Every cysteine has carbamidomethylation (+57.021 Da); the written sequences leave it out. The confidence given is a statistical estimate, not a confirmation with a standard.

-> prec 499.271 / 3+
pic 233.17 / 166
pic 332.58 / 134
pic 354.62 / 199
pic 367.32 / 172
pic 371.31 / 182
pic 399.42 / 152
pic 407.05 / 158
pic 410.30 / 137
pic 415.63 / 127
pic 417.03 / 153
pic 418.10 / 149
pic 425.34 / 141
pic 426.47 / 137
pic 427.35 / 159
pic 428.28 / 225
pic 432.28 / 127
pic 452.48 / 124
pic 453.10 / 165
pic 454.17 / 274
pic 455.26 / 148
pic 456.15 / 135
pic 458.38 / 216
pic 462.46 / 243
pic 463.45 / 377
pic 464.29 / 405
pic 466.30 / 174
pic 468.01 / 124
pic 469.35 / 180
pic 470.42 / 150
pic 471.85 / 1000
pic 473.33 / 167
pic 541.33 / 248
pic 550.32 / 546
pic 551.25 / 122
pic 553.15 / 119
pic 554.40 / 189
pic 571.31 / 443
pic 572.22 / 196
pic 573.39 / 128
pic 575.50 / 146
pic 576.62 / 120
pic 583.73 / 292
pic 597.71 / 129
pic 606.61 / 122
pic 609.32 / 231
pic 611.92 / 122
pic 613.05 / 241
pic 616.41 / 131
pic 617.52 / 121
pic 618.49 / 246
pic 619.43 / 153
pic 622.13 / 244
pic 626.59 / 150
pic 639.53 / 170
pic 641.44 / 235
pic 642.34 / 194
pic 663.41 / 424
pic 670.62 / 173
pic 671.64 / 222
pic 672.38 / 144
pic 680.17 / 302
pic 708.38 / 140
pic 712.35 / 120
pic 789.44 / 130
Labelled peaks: 233.17 is a2, 371.31 is y3, 428.28 is y7^2+, 463.45 is b7^2+, 550.32 is y9^2+, 571.31 is y5, 572.22 is y5 M+1, 618.49 is y10^2+, 641.44 is b5, 671.64 is b11^2+, 708.38 is y6
Possible peptides:
#1 M[Oxidation]IK[Label:13C(6)15N(2)]PFFHSLSEK[Label:13C(6)15N(2)] | 99%
Mods: oxidation on M1, a heavy SILAC label on K3 and a heavy SILAC label on K12; Calculated mass: 1494.7876 Da; Explained intensity: 23%; Protein match: Thioredoxin (TXN, P10599); Species: Homo sapiens; Residues whose order the peaks leave open: M1-I2, P4-F5, S8-L9, S10-E11

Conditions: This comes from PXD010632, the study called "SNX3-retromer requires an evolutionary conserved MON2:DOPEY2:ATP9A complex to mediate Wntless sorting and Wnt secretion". This sample is of Homo sapiens origin. Recorded for this sample: strain: RPE-1; material: cell lysate; extract: GFP nanotrap immunoprecipitation; silac channels: GFP (light), GFP-SNX3 (medium), GFP-SNX12 (heavy). Digest: trypsin. The fragmentation method was CID, and the measurements were made on LTQ Orbitrap Velos. MS2 resolution: low (0.5 m/z tolerance).